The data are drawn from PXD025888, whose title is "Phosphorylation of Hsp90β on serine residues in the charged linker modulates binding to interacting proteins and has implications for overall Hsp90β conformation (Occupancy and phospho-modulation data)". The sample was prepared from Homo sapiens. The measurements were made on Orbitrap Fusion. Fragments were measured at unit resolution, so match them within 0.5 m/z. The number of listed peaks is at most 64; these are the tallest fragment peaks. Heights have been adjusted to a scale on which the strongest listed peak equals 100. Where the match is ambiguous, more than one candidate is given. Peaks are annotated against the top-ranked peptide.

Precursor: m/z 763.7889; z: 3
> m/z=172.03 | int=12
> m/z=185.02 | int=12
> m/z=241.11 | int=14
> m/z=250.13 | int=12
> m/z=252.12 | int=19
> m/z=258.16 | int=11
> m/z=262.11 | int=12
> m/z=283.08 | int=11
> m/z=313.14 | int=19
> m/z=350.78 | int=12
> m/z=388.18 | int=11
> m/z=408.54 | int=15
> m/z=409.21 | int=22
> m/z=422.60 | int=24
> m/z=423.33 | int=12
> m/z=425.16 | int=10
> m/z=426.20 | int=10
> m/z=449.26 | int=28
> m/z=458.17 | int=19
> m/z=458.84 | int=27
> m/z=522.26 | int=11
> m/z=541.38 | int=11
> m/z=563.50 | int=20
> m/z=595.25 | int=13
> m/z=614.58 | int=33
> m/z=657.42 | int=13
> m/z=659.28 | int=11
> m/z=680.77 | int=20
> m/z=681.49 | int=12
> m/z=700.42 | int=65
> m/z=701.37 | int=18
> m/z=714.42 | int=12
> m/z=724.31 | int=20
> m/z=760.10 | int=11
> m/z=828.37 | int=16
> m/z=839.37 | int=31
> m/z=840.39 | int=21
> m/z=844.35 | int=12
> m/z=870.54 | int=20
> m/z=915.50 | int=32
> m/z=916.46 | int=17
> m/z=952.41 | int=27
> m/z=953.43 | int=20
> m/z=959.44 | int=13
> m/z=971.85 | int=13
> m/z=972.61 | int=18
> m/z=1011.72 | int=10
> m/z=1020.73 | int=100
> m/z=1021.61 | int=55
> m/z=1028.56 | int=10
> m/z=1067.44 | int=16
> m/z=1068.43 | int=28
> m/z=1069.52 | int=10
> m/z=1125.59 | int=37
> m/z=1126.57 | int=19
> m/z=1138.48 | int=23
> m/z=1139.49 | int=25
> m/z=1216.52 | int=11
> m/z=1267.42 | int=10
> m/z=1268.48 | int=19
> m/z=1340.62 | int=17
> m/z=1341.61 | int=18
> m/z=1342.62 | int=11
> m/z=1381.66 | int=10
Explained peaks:
252.12  y2 +PK[Label:13C(6)15N(2)]
388.18  y3 +K[Label:13C(6)15N(2)]
700.42  y6 +PSQ
350.78  y6++
870.54  y8 +GL
1028.56  y10 +SA
1125.59  y11 +P
563.50  y11++
1381.66  y14 +GQA
760.10  y15++ +H
1020.73  y20++
250.13  b2 +LK[Label:13C(6)15N(2)]
844.35  b17++
1068.43  b21++
426.20  b4-H2O
701.37  y6 isotope
1126.57  y11 isotope
Rank 1: LK[Label:13C(6)15N(2)]PPTLIHGQAPSAGLPSQK[Label:13C(6)15N(2)]PK[Label:13C(6)15N(2)]
Estimated probability: 0.99
Molecular formula: C85[13C]18H173N23[15N]6O28 | Theoretical neutral mass: 2288.3431 Da | Species: Homo sapiens | Measured neutral mass: 2288.345 Da | Residues the ladder does not order: L1-K2, P3-I7, G9-A11, S13-A14, G15-L16, S18-Q19